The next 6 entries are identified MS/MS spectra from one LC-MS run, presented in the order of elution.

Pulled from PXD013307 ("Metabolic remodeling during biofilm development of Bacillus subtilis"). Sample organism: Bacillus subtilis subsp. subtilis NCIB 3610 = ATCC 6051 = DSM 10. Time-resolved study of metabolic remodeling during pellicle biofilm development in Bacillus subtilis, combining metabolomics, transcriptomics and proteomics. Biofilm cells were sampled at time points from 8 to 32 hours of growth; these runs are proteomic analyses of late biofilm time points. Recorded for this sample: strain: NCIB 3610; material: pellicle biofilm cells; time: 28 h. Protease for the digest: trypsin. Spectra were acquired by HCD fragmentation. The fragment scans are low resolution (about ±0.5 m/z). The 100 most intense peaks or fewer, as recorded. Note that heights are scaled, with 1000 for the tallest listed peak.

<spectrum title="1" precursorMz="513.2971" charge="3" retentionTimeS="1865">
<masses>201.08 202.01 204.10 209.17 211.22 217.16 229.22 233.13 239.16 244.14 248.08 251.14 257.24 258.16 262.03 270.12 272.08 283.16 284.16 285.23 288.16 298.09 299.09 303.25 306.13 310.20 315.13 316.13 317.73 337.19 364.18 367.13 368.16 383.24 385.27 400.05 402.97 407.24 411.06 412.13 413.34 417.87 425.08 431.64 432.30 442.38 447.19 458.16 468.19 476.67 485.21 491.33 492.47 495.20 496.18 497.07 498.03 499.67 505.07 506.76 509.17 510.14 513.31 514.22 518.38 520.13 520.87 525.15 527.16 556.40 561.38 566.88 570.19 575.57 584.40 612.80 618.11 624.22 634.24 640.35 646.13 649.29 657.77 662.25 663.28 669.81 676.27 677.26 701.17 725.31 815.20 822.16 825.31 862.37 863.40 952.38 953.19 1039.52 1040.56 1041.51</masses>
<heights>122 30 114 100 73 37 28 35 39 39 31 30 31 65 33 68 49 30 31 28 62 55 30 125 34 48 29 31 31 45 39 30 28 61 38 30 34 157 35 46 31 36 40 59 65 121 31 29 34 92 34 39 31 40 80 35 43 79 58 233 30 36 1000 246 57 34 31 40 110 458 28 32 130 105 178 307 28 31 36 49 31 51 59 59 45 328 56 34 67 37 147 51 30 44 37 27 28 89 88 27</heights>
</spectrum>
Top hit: SIGIKPEHYPIVGK [99%]
Explained intensity: 18%; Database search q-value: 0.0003
Ion assignments: 669.81 = y12²⁺; 584.40 = y10²⁺; 407.24 = y7²⁺; 303.25 = y3; 201.08 = b2; 204.10 = y2; 1039.52 = y9; 258.16 = b3; 431.64 = b8²⁺; 676.27 = y6; 862.37 = b8; 725.31 = b7

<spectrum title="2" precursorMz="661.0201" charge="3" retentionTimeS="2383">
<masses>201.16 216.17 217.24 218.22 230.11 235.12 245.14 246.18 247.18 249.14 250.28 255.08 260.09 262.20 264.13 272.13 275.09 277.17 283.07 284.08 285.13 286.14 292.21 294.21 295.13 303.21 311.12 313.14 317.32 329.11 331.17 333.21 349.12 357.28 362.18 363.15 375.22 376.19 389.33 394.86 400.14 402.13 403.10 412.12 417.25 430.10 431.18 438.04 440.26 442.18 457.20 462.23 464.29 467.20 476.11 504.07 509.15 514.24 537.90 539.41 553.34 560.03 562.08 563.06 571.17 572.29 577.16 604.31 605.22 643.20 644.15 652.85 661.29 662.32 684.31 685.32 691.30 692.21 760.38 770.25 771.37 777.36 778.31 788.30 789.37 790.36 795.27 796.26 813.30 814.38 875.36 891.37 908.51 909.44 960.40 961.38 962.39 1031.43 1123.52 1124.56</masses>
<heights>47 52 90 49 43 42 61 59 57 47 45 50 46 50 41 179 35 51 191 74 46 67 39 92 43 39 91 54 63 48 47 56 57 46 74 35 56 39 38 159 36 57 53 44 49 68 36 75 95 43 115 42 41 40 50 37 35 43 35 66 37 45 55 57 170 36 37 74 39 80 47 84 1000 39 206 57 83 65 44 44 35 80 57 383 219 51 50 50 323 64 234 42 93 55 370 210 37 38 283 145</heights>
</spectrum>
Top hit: ISKITYAMIGDPSQTISR [99%]
Explained intensity: 27%; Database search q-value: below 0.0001
Ion assignments: 788.30 = y7; 960.40 = y9; 789.37 = y7 isotope; 961.38 = y9 isotope; 272.13 = b5²⁺; 394.86 = y7²⁺; 908.51 = b8; 311.12 = b3-H2O; 691.30 = y6; 777.36 = b7; 604.31 = y5; 375.22 = y3; 909.44 = b8 isotope; 262.20 = y2; 329.11 = b3; 201.16 = b2; 760.38 = b7-NH3; 442.18 = b4; 605.22 = y5 isotope; 389.33 = b7²⁺

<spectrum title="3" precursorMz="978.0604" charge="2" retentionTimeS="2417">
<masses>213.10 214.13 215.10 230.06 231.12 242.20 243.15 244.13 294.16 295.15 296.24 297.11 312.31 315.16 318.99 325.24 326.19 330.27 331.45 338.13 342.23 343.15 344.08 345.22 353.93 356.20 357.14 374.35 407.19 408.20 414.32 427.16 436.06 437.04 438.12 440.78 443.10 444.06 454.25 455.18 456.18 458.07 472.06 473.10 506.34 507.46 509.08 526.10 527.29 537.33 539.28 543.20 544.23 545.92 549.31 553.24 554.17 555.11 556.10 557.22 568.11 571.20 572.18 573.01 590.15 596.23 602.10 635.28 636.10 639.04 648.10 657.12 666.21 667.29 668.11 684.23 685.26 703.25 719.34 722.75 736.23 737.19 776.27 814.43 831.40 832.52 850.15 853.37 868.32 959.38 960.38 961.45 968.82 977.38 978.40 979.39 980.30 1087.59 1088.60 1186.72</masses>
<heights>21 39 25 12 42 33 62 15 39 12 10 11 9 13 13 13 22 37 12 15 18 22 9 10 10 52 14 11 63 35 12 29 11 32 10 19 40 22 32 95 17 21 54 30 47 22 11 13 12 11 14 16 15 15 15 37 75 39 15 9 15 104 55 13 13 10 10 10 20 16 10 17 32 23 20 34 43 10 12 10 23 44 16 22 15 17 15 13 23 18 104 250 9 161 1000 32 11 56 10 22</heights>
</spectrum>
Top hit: IEIVVSKVPVDQVTETAK [99%]
Explained intensity: 9%; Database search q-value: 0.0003
Ion assignments: 455.18 = b4; 243.15 = b2; 1087.59 = y10; 356.20 = b3; 1186.72 = y11; 456.18 = b4 isotope; 549.31 = y5; 338.13 = b3-H2O; 357.14 = b3 isotope; 1088.60 = y10 isotope

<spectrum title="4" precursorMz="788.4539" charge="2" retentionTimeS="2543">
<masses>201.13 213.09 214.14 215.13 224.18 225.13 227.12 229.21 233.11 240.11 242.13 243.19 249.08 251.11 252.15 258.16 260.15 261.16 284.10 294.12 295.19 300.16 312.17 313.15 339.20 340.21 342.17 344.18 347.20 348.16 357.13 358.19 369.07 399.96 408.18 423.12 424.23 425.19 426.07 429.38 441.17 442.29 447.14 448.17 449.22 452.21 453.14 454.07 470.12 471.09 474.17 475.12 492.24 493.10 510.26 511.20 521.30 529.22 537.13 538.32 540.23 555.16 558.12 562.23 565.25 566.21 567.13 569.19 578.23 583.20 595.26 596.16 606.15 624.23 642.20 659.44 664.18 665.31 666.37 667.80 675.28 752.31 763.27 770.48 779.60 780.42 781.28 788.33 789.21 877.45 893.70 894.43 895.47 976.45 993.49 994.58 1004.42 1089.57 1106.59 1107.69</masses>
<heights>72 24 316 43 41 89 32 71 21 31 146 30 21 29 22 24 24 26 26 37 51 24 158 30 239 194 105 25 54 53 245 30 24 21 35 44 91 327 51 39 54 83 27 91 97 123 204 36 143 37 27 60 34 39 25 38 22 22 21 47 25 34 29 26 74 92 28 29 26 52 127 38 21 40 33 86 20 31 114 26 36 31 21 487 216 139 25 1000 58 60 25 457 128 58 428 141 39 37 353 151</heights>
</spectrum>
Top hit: QIDILVNNAGIIHR [99%]
Explained intensity: 58%; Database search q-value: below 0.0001
Ion assignments: 894.43 = y8; 993.49 = y9; 1106.59 = y10; 425.19 = y3; 214.14 = a2; 357.13 = b3; 339.20 = b3-H2O; 779.60 = precursor-H2O²⁺; 453.14 = b4-NH3; 312.17 = y2; 1107.69 = y10 isotope; 242.13 = b2; 470.12 = b4; 994.58 = y9 isotope; 780.42 = y7; 895.47 = y8 isotope; 595.26 = y5; 452.21 = b4-H2O; 666.37 = y6; 566.21 = b5-NH3; 225.13 = b2-NH3; 442.29 = a4; 565.25 = b5-H2O; 877.45 = y8-NH3; 976.45 = y9-NH3; 583.20 = b5; 295.19 = y2-NH3; 426.07 = y3 isotope; 538.32 = y4; 224.18 = b2-H2O; 596.16 = y5 isotope; 294.12 = y2-H2O; 1089.57 = y10-NH3; 471.09 = b4 isotope; 454.07 = b4-NH3 isotope; 408.18 = y3-NH3; 665.31 = b6-NH3; 358.19 = b3 isotope; 567.13 = b5-NH3 isotope; 667.80 = y12²⁺; 781.28 = y7 isotope; 521.30 = y4-NH3

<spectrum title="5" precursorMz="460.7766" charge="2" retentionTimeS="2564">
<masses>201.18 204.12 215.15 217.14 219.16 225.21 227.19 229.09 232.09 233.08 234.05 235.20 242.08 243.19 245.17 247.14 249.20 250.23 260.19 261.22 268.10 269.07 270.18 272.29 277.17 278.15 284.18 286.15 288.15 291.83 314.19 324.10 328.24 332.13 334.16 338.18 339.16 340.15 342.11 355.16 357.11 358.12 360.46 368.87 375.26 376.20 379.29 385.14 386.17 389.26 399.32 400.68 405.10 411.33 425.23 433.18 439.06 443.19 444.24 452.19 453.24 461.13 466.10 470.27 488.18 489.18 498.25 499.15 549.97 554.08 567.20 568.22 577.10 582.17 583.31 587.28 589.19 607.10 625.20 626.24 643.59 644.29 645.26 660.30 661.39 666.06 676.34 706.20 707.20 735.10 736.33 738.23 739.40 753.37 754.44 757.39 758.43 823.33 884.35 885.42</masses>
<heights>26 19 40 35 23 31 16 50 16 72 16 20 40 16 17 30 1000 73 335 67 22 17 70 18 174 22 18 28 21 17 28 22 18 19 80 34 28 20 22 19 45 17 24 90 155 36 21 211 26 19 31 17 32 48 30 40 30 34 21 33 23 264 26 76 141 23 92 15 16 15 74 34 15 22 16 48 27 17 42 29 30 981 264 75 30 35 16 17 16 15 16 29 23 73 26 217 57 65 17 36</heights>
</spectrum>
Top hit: YLGVIDLK [99%]
Explained intensity: 55%; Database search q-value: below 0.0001
Ion assignments: 249.20 = a2; 644.29 = y6; 260.19 = y2; 645.26 = y6 isotope; 757.39 = y7; 277.17 = b2; 375.26 = y3; 488.18 = y4; 334.16 = b3; 470.27 = y4-H2O; 758.43 = y7 isotope; 587.28 = y5; 433.18 = b4; 376.20 = y3 isotope; 489.18 = y4 isotope

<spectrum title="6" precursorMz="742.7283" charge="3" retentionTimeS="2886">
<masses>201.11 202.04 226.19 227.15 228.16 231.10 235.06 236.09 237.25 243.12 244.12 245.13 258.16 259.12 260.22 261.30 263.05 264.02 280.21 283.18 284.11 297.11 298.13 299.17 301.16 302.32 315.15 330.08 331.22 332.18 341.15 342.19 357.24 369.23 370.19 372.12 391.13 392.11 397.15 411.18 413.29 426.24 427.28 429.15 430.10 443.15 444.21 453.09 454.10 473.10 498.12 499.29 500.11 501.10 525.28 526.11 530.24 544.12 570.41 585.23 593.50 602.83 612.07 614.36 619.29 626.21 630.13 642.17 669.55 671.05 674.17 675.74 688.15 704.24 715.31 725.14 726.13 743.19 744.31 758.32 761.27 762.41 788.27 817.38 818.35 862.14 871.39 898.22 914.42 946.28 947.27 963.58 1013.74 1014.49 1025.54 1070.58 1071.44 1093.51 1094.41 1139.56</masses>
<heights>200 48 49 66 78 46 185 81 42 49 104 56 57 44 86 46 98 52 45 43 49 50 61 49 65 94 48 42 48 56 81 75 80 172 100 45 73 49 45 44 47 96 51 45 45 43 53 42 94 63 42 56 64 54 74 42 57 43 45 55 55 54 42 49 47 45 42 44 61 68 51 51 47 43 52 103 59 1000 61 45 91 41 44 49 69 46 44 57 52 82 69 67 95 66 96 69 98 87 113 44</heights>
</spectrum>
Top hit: TVTPENLAYVIYTSGSTGKPK [99%]
Explained intensity: 13%; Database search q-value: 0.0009
Ion assignments: 201.11 = b2; 244.12 = y2; 1025.54 = y10; 1013.74 = y19²⁺; 761.27 = y8; 530.24 = y5; 914.42 = y17²⁺; 284.11 = b3-H2O; 226.19 = y2-H2O; 619.29 = y12²⁺; 429.15 = y4; 762.41 = y8 isotope